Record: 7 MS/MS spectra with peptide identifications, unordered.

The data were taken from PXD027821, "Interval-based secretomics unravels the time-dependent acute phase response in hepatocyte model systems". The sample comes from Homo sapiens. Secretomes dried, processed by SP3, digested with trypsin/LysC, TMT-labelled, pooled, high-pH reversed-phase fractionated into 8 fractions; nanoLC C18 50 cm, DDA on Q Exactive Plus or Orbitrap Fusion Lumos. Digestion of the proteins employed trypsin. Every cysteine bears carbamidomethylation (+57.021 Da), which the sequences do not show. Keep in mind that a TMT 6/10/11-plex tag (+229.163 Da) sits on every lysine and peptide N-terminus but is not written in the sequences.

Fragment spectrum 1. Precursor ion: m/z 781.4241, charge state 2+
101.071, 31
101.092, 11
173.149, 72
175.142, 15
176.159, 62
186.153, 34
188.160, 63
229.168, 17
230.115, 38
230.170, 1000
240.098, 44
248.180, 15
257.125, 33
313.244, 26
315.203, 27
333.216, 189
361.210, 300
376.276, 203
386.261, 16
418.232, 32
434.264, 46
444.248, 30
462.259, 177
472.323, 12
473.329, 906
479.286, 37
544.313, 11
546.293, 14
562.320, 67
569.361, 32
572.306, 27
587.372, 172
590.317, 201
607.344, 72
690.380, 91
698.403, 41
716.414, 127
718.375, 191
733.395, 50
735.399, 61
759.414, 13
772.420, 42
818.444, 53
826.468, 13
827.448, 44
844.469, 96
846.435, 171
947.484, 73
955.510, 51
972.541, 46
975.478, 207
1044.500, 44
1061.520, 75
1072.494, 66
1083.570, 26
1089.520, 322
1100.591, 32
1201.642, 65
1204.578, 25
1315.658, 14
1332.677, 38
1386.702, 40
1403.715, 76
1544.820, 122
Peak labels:
m/z 230.17: whole tag
m/z 473.33: y2
m/z 1089.52: b7
m/z 361.21: b1
m/z 975.48: b6
m/z 376.28: y1
m/z 590.32: b3
m/z 718.38: b4
m/z 333.22: a1
m/z 462.26: b2
m/z 587.37: y3
m/z 846.44: b5
m/z 716.41: y4
m/z 844.47: y5
m/z 690.38: a4
m/z 1061.52: a7
m/z 947.48: a6
m/z 562.32: a3
m/z 1072.49: b7-NH3
m/z 1201.64: y8
m/z 818.44: a5
m/z 955.51: y6-NH3
m/z 434.26: a2
m/z 827.45: y5-NH3
m/z 772.42: prec-H2O++
m/z 698.40: y4-H2O
m/z 230.12: TQ internal
m/z 257.13: QQ internal
m/z 569.36: y3-H2O
m/z 1100.59: y7
m/z 101.07: Q immonium
m/z 444.25: b2-H2O
m/z 572.31: b3-H2O
m/z 1083.57: y7-NH3
m/z 826.47: y5-H2O
Candidates:
1. MTQQQENPK (0.99)
Modified residues: only the fixed ones; Error: +0.0 ppm; Bond coverage: 8 of 8; Taxon: Homo sapiens

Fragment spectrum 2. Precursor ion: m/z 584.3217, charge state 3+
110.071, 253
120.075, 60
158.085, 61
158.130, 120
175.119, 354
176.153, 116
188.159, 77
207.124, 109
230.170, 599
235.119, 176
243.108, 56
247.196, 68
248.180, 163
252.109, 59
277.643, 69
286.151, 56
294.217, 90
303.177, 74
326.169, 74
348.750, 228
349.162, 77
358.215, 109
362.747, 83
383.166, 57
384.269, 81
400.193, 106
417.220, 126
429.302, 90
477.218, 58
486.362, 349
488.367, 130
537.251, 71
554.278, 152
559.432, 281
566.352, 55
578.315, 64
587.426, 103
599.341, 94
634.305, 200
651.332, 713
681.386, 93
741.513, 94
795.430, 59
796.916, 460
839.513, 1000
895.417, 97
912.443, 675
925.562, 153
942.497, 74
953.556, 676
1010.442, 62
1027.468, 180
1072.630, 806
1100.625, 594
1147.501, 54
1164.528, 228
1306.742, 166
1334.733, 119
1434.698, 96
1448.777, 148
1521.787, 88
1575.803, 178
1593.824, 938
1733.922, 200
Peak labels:
m/z 839.51: b3
m/z 1072.63: a5
m/z 651.33: y5
m/z 953.56: b4
m/z 912.44: y7
m/z 230.17: whole tag
m/z 1100.63: b5
m/z 175.12: y1
m/z 559.43: a1
m/z 110.07: H immonium
m/z 1164.53: y9
m/z 634.31: y5-NH3
m/z 1027.47: y8
m/z 235.12: PH internal
m/z 1306.74: a7
m/z 925.56: a4
m/z 554.28: y4
m/z 1448.78: b8
m/z 417.22: y3
m/z 1334.73: b7
m/z 207.12: PH-CO internal
m/z 400.19: y3-NH3
m/z 587.43: b1
m/z 895.42: y7-NH3
m/z 599.34: b6++
m/z 294.22: b1++
m/z 362.75: b2++
m/z 349.16: PHN internal
m/z 326.17: y5++
m/z 303.18: y2
m/z 537.25: y4-NH3
m/z 277.64: y4++
m/z 578.32: prec-H2O+++
m/z 1010.44: y8-NH3
m/z 252.11: HN internal
m/z 477.22: PHNQ internal
m/z 286.15: y2-NH3
m/z 243.11: NQ internal
m/z 1147.50: y9-NH3
Candidates:
1. KHDNFPHNQR (0.99)
Modified residues: only the fixed ones; Error: +0.2 ppm; Bond coverage: 9 of 9; Taxon: Homo sapiens

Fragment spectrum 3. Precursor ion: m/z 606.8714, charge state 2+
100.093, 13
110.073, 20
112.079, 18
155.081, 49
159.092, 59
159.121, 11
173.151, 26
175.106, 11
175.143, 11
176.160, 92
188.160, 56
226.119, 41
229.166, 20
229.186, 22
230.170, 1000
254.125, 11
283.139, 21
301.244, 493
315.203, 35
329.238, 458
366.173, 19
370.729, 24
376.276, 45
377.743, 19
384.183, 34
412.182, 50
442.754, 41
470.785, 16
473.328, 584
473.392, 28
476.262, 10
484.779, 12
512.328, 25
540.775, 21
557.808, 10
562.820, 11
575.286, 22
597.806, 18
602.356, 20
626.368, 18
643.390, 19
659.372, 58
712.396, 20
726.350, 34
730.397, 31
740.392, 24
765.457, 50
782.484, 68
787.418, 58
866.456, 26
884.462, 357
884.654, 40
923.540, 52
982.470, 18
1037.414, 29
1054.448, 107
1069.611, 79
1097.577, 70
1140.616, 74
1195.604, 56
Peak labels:
m/z 230.17: whole tag
m/z 473.33: y2
m/z 301.24: a1
m/z 329.24: b1
m/z 412.18: PGAGE internal
m/z 376.28: y1
m/z 226.12: PGA internal
m/z 442.75: y7++
m/z 283.14: PGAG internal
Candidates:
1. VPGAGEPK (0.85)
Modified residues: only the fixed ones; Error: +0.2 ppm; Bond coverage: 3 of 7; Taxon: Homo sapiens

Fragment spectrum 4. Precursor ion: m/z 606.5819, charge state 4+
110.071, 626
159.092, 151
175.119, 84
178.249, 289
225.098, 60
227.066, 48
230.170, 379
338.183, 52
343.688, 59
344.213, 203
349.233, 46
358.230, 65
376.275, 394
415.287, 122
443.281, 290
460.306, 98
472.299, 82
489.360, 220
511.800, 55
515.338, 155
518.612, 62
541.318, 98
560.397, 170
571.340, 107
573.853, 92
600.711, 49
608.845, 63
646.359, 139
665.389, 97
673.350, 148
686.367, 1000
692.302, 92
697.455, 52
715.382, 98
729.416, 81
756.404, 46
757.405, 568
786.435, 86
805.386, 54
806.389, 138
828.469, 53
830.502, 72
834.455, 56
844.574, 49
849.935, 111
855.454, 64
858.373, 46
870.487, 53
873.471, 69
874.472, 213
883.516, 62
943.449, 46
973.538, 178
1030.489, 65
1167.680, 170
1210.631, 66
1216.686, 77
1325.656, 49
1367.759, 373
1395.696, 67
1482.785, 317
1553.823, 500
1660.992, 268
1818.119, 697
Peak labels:
m/z 686.37: b4
m/z 110.07: H immonium
m/z 757.41: b5
m/z 1553.82: y12
m/z 376.28: y1
m/z 230.17: whole tag
m/z 1367.76: y10
m/z 1482.79: y11
m/z 443.28: b2
m/z 489.36: y2
m/z 344.21: b1
m/z 1167.68: y8
m/z 560.40: y3
m/z 415.29: a2
m/z 571.34: b3
m/z 883.52: y6
m/z 518.61: y12+++
m/z 511.80: y7-NH3++
m/z 870.49: b6
m/z 697.46: y4
m/z 349.23: y4++
Candidates:
1. NVQDAIADAEQRGEHALK (0.99)
Modified residues: only the fixed ones; Error: +0.6 ppm; Bond coverage: 14 of 17; Taxon: Homo sapiens

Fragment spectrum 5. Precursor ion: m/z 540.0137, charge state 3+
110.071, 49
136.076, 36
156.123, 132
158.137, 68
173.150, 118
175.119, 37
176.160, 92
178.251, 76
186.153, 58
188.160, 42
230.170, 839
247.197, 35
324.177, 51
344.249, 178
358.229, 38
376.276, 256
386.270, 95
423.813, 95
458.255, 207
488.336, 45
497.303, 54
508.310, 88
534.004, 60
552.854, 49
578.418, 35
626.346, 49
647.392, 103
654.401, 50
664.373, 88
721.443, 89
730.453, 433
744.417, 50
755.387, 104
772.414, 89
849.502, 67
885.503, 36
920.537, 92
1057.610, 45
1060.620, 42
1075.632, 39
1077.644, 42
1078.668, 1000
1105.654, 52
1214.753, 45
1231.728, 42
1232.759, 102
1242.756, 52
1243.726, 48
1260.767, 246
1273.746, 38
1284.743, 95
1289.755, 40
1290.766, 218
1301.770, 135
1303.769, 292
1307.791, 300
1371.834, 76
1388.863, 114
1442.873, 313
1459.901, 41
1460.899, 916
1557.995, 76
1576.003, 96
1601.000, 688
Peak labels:
m/z 230.17: whole tag
m/z 376.28: y1
m/z 755.39: b4-NH3
m/z 1232.76: y6
m/z 386.27: b1
m/z 423.81: y3++
m/z 772.41: b4
m/z 497.30: b2-NH3
m/z 1242.76: b6
m/z 744.42: a4
m/z 552.85: y5++
m/z 626.35: b3-NH3
m/z 1214.75: y6-H2O
m/z 488.34: y4++
m/z 885.50: b5
Candidates:
1. RQEEIKK (0.90)
Modified residues: only the fixed ones; Error: +0.6 ppm; Bond coverage: 6 of 6; Taxon: Homo sapiens

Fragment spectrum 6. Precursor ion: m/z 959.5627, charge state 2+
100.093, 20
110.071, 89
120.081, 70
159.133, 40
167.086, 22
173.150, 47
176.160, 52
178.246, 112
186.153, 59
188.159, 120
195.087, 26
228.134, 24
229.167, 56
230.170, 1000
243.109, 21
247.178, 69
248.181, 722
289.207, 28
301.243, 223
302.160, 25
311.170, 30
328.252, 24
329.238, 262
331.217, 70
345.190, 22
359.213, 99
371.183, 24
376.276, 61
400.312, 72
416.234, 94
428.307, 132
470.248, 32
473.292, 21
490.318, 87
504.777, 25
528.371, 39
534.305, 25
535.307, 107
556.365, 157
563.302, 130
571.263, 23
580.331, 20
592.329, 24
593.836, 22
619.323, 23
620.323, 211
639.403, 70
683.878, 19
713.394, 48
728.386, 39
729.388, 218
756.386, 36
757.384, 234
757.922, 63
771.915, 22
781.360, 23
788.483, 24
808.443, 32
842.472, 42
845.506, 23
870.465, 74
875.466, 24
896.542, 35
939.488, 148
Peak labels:
m/z 230.17: whole tag
m/z 329.24: b1
m/z 301.24: a1
m/z 556.37: b3
m/z 428.31: b2
m/z 490.32: y2
m/z 400.31: a2
m/z 639.40: b4-CH4SO
m/z 376.28: y1
m/z 528.37: a3
m/z 896.54: b7-CH4SO
m/z 788.48: y5
m/z 845.51: y6
m/z 473.29: y2-NH3
Candidates:
1. VVQM[+15.9949]LGSLGGQINK (0.99)
Modified residues: oxidation on M4; Error: -0.8 ppm; Bond coverage: 7 of 13; Taxon: Homo sapiens

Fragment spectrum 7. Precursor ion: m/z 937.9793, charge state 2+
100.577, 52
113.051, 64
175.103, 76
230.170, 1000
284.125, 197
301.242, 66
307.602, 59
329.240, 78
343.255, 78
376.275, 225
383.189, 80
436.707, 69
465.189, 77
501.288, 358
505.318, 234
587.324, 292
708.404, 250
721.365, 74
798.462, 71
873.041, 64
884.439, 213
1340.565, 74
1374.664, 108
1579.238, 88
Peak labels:
m/z 230.17: whole tag
m/z 501.29: b3
m/z 708.40: y6
m/z 884.44: b6
m/z 284.13: PAD internal
m/z 1374.66: y12
m/z 329.24: b1
m/z 721.37: b5
m/z 301.24: a1
Candidates:
1. VGDYGYPADVLFSSR (0.90)
Modified residues: only the fixed ones; Error: +1.5 ppm; Bond coverage: 5 of 14; Taxon: Homo sapiens